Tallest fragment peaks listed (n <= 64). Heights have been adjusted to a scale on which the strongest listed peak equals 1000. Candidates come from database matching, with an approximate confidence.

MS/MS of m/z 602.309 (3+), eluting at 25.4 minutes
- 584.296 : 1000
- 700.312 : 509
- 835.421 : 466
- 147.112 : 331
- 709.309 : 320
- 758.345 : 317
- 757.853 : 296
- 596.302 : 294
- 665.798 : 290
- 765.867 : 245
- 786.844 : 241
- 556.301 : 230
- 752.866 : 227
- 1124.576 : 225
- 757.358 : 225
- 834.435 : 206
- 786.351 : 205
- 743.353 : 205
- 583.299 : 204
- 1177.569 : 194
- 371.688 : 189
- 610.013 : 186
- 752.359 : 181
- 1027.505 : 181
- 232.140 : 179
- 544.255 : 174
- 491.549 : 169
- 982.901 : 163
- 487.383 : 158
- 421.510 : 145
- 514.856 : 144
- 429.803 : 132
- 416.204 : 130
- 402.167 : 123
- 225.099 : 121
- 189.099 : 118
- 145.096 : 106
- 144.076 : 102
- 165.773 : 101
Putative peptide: RPMQAPPGHDQDSLKK (confidence 0.99)
Molecular formula: C76H125N25O24S; Monoisotopic mass: 1803.9050 Da; Explained intensity: 47%; Species: Homo sapiens; Precursor neutral mass: 1803.905 Da; Residues the ladder does not order: R1-A5, H9-D10, Q11-D12
Peaks accounted for: b5 584.296, b13-H2O++ 700.312, b8 835.421, y1 147.112, b13++ 709.309, p-H2O+++ 596.302, b12++ 665.798, b14++ 765.867, a5 556.301, y10 1124.576, y9 1027.505, b10++ 544.255

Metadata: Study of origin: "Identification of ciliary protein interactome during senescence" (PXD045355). Origin (species): Homo sapiens. Recorded for this sample: strain: RPTEC/TERT1; material: renal proximal tubular epithelial cells; genotype: APEX2 only; extract: streptavidin enrichment of biotinylated proteins. Protein cleavage by trypsin. Note that the instrument was Q Exactive.